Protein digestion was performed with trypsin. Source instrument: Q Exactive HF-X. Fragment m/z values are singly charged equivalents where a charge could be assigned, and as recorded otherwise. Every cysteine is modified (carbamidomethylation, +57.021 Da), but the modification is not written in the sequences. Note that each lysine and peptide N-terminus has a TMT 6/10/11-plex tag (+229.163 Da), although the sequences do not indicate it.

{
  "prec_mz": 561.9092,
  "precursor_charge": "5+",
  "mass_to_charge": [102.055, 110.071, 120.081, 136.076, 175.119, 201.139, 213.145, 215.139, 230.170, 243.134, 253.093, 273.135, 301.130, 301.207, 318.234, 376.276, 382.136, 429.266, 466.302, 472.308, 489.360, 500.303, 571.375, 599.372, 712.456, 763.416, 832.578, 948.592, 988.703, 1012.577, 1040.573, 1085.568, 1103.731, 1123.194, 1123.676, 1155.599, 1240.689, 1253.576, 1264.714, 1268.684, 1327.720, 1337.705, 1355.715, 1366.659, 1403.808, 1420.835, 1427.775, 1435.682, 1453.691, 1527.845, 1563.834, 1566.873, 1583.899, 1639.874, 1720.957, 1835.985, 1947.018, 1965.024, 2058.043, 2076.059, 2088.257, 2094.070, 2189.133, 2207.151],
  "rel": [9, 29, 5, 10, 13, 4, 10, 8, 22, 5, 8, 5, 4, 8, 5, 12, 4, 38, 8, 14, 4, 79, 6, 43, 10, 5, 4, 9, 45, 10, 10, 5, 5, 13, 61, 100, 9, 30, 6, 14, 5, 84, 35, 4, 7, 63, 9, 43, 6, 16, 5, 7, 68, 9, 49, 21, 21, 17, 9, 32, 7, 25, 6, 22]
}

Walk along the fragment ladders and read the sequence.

A neutral mass of 2804.510 Da follows from the precursor at m/z 561.9092 with charge 5+.

y series | from C-terminus | start H2O + H+ (19.018):
y1 175.119: +156.101 = R
y ion 988.703: +813.584 = an unresolved gap
y ion 1103.731: +115.028 = D
y ion 1420.835: +317.104 = a gap (could be M + W, in either order)
y ion 1583.899: +163.064 = Y
y ion 1720.957: +137.058 = H
y ion 1835.985: +115.028 = D
y ion 1965.024: +129.039 = E
y ion 2094.070: +129.046 = E
y ion 2207.151: +113.081 = L/I
Remainder from the last y ion to MH+: 598.37 = an unresolved gap

Stepping through the b ions from the N-terminus, beginning from a proton (1.007):
b1 301.207: +300.200 = A with the terminal +229.16
b2 429.266: +128.059 = Q
b3 500.303: +71.037 = A
b4 599.372: +99.069 = V
b5 712.456: +113.084 = L/I
b ion 1085.568: +373.112 = an unresolved gap

So far the sequence reads AQAVLEEDHY{317.104}D{813.584}R, with masses in place of the unread parts. L = Leu or Ile.

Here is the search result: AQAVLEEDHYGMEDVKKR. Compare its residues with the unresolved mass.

GME weighs 317.105, for the gap of 317.104.
VK(+229.16)K(+229.16) weighs 813.584, for the gap of 813.584.
Calculated mass 2804.510 Da; observed 2804.510 Da.

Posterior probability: 0.99
Marked peaks:
- 102.055: immonium E
- 110.071: immonium H
- 136.076: immonium Y
- 175.119: y1
- 215.139: int LE-CO
- 230.170: whole tag
- 243.134: int LE
- 253.093: int DH
- 273.135: int HY-CO
- 301.130: int HY
- 301.207: b1
- 382.136: int EDH
- 429.266: b2
- 472.308: a3
- 500.303: b3
- 571.375: a4
- 599.372: b4
- 712.456: b5
- 988.703: y4
- 1085.568: b8
- 1103.731: y5
- 1403.808: y8-NH3
- 1420.835: y8
- 1566.873: y9-NH3
- 1583.899: y9
- 1720.957: y10
- 1835.985: y11
- 1947.018: y12-H2O
- 1965.024: y12
- 2076.059: y13-H2O
- 2094.070: y13
- 2189.133: y14-H2O
- 2207.151: y14